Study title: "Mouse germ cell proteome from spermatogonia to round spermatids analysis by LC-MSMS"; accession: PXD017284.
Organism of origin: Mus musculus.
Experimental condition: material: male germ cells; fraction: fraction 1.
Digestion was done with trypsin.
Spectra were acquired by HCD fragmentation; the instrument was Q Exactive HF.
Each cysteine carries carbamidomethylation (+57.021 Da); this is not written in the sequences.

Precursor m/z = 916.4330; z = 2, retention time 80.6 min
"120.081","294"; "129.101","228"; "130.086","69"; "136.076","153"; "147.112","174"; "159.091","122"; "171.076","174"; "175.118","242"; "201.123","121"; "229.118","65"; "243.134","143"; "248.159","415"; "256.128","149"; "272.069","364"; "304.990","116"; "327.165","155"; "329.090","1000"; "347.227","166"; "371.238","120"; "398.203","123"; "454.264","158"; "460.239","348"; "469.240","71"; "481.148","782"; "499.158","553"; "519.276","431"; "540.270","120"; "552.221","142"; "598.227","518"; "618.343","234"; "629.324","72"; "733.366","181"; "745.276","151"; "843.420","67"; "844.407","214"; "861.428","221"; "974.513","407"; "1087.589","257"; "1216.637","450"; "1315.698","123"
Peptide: CQ[Ammonia-loss]GSTVELLQDVGDVTK (0.75)
Peak assignments: [(147.112, "y1"), (248.159, "y2"), (347.227, "y3"), (519.276, "y5"), (618.343, "y6"), (733.366, "y7"), (861.428, "y8"), (974.513, "y9"), (1087.589, "y10"), (1216.637, "y11"), (1315.698, "y12"), (272.069, "b2"), (329.090, "b3"), (745.276, "b7"), (129.101, "y1-H2O"), (130.086, "y1-NH3"), (843.420, "y8-H2O"), (844.407, "y8-NH3"), (499.158, "b5-H2O"), (598.227, "b6-H2O"), (201.123, "int(TV)"), (229.118, "int(VE)"), (243.134, "int(EL)")]